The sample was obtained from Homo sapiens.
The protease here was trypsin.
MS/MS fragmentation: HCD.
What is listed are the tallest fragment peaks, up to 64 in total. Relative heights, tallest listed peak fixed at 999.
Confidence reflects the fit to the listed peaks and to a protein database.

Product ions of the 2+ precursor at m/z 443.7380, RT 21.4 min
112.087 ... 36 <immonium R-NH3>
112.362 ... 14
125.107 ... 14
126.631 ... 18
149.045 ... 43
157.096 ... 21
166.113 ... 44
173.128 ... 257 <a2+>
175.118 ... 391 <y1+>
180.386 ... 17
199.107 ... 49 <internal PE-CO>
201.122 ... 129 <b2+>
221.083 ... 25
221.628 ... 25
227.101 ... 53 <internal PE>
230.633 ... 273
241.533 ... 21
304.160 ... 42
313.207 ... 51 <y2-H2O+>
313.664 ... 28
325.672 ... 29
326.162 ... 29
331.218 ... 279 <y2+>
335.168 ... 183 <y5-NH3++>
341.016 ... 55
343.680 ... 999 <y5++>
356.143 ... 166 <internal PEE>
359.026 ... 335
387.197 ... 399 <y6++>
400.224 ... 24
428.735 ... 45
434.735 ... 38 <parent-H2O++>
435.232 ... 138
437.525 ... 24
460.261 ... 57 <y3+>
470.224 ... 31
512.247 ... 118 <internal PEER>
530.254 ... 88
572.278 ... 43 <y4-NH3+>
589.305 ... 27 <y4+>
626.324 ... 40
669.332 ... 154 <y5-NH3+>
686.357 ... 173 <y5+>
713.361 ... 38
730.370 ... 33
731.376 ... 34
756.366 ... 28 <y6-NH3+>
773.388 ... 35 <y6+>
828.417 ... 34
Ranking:
#1 ISPEERR (high, 90%)
#2 LSPEERR (very low, 10%)
Modified residues: none
Chemical formula: C36H63N13O13
Calculated monoisotopic mass: 885.4668 Da
Error: -6.1 ppm
Backbone bonds with an ion: 6 of 6
Neutral mass: 885.461 Da
Residues the ladder does not order: none